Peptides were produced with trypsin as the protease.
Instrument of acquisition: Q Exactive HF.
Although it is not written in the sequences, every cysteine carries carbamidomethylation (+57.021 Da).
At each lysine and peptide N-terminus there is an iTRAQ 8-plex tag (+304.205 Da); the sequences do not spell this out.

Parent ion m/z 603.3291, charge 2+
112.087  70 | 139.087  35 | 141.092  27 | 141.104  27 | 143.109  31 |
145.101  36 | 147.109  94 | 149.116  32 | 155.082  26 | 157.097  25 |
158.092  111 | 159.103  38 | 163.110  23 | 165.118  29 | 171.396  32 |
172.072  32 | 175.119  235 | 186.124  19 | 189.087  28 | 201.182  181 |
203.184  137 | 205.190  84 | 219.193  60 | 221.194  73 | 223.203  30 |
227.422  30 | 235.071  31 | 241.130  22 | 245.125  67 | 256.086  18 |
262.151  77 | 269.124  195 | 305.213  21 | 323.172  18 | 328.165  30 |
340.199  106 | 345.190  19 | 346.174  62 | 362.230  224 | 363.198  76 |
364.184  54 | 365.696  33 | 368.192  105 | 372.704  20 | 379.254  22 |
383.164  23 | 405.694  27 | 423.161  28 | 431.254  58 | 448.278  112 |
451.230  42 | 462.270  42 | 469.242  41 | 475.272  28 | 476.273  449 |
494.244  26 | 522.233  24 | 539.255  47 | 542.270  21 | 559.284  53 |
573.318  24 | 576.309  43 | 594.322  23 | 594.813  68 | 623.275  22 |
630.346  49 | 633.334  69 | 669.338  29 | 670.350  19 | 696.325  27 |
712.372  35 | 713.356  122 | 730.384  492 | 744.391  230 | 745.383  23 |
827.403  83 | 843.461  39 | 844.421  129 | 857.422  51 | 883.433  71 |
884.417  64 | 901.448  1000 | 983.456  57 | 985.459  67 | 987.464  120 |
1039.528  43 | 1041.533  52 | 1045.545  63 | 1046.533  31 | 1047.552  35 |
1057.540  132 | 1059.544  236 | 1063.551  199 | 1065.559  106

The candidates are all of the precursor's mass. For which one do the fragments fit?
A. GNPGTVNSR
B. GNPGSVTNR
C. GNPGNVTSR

C. b and y ions matched in the spectrum: 11 for A, 9 for B and 14 for C.

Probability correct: 99%
Interpreted peaks: y(7) at 730.38; b(2) at 476.27; y(1) at 175.12; b(5) at 744.39; b(1) at 362.23; internal NPG at 269.12; y(8) at 844.42; y(7)-NH3 at 713.36; a(2) at 448.28; y(1)-NH3 at 158.09; internal PGNV at 368.19; y(8)-NH3 at 827.40; y(2) at 262.15; y(3) at 363.20; immonium R-NH3 at 112.09; y(6) at 633.33; precursor-NH3²⁺ at 594.81; y(2)-NH3 at 245.13; y(3)-NH3 at 346.17; y(5)-NH3 at 559.28; b(4) at 630.35; y(5) at 576.31; y(4) at 462.27; internal PGNVT at 469.24; b(6) at 843.46; y(7)-H2O at 712.37; y(7)²⁺ at 365.70; internal NPGN at 383.16; precursor-H2O²⁺ at 594.32; cleaved tag at 305.21; y(3)-H2O at 345.19